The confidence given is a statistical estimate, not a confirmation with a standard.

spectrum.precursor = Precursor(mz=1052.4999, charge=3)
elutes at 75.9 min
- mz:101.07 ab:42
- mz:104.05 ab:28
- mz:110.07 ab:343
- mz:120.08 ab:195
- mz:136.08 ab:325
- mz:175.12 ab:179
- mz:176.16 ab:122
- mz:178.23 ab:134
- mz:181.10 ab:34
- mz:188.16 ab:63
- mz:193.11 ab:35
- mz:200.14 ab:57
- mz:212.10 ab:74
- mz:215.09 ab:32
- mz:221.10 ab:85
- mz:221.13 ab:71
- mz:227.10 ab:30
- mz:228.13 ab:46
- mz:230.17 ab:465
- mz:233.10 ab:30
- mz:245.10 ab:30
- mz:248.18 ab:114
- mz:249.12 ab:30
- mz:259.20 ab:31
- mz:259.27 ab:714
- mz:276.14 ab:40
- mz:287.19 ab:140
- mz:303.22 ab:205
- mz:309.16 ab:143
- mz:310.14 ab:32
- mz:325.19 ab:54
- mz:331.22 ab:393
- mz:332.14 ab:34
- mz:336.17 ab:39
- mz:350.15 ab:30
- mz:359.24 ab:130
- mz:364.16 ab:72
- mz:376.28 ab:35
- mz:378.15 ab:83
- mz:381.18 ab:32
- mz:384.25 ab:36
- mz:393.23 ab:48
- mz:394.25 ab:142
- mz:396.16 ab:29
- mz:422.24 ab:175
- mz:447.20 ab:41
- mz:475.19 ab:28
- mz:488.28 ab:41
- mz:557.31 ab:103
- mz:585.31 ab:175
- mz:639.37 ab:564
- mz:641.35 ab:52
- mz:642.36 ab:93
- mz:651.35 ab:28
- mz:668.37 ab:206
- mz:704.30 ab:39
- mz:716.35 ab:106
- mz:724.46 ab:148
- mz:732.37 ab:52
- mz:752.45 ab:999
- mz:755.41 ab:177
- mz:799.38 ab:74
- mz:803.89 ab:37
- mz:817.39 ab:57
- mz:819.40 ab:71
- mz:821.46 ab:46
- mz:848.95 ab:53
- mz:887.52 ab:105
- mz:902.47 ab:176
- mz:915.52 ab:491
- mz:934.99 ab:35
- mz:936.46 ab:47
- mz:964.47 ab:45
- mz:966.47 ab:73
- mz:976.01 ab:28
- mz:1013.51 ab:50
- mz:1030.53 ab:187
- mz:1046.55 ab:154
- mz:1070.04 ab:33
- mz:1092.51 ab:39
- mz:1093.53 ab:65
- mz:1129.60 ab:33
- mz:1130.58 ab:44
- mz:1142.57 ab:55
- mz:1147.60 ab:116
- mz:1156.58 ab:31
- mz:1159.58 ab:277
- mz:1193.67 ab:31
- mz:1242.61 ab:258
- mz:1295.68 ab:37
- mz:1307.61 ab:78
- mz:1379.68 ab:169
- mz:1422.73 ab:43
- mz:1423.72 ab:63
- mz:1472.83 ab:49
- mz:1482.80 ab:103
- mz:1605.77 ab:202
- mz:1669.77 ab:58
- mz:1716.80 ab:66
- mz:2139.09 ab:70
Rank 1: [TMT6plex]-TPPNLYMTFQPEHM[Oxidation]EQFSPM[Oxidation]EALR, probability 0.99
PTMs: a TMT 6/10/11-plex tag on the N-terminus, oxidation on M14 and oxidation on M20
Bonds covered: 13 of 23
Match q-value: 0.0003
Protein: Protein CotJA (cotJA, Q45536)
Residues: 33-56
Species: Bacillus subtilis
Order taken from the database: P2-N4, F9-Q10, P11-Q16, P19-M20, A22-L23
Fragment assignments:
- 101.07: Q immonium
- 104.05: M immonium
- 110.07: H immonium
- 120.08: F immonium
- 136.08: Y immonium
- 175.12: y1
- 230.17: whole tag
- 303.22: a1
- 309.16: y5-H2O++
- 325.19: internal PNL
- 331.22: b1
- 359.24: y3
- 364.16: internal PEH
- 378.15: internal YMT-H2O
- 396.16: internal YMT
- 422.24: internal PPNL
- 488.28: y4
- 585.31: internal PPNLY
- 639.37: b4
- 668.37: y6-CH4SO
- 716.35: internal PPNLYM
- 724.46: a5
- 732.37: y6
- 752.45: b5
- 755.41: y7-CH4SO
- 819.40: y7
- 887.52: a6
- 902.47: y8-CH4SO
- 915.52: b6
- 966.47: y8
- 1030.53: y9-CH4SO
- 1046.55: b7
- 1129.60: b8-H2O
- 1130.58: b8-NH3
- 1147.60: b8
- 1159.58: y10-CH4SO
- 1422.73: b10
- 1423.72: b10 isotope
- 1669.77: y14-CH4SO

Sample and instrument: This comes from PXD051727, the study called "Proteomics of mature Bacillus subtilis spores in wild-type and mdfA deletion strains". Biological source: Bacillus subtilis PY79. Sample conditions: strain: PY79; material: mature spores; extract: high pH reversed-phase peptide fraction; fraction: 5. Proteolysis was carried out with trypsin. MS instrument: Orbitrap Fusion.